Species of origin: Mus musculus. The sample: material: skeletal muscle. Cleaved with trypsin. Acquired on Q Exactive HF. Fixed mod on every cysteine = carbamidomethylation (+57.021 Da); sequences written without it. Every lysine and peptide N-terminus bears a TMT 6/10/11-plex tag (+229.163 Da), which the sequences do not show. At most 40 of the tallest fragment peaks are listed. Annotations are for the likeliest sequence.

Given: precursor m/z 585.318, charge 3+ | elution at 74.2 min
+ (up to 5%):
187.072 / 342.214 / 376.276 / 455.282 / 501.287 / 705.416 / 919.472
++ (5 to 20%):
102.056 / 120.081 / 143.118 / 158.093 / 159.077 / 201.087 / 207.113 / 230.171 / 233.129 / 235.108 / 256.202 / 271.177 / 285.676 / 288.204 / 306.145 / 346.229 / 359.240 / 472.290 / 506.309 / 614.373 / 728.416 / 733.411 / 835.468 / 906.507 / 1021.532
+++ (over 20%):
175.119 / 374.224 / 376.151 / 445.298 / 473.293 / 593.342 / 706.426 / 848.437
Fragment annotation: {"y1": 175.119, "y2": 288.204, "y3": 359.240, "y4": 506.309, "y5": 593.342, "y6": 706.426, "y7": 835.468, "y8": 906.507, "y9": 1021.532, "b2": 374.224, "b3": 473.293, "b5": 733.411, "b6": 848.437, "b7": 919.472, "y1-NH3": 158.093, "y2-NH3": 271.177, "y3-NH3": 342.214, "b3-H2O": 455.282, "a2": 346.229, "a3": 445.298, "a5": 705.416, "int(DA-CO)": 159.077, "int(DA)": 187.072, "int(AE)": 201.087, "int(SF-CO)": 207.113, "int(SF)": 235.108, "int(SFA)": 306.145, "int(PYD)": 376.151, "imm E": 102.056, "imm F": 120.081, "tag ion": 230.171}
Hits:
1. GSVPYDAELSFALR (confident, 99%)
Modifications: only the fixed ones
Molecular formula: C77[13C]4H125N18[15N]O24
Monoisotopic mass: 1752.9249 Da
Backbone bonds with an ion: 11 of 13
Protein match: Alpha-1-syntrophin (Snta1, Q61234)
Taxon: Mus musculus
Residues whose order the peaks leave open: G1-S2, P4-Y5